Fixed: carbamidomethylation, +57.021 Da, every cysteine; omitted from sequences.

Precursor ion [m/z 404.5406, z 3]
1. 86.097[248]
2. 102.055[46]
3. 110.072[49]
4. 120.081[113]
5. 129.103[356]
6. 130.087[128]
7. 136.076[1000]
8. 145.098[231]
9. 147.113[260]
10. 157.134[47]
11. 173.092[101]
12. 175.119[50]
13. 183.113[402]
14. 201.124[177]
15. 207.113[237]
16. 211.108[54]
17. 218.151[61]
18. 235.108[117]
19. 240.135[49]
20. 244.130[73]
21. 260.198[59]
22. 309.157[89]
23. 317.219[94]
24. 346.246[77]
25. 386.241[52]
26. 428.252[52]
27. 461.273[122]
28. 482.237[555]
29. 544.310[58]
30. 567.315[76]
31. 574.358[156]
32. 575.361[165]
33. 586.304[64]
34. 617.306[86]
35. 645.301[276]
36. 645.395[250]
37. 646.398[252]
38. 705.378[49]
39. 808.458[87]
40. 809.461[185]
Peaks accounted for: no assignments
Proposed peptide: no reliable match
Measured neutral mass: 1210.600 Da

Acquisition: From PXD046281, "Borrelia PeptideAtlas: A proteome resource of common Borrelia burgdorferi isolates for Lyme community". Sampled organism(s): Borreliella burgdorferi. Sample conditions: run type: fraction series; strain: B31-5A4; extract: total proteome, high pH reversed-phase fractionation; fraction: fraction 13.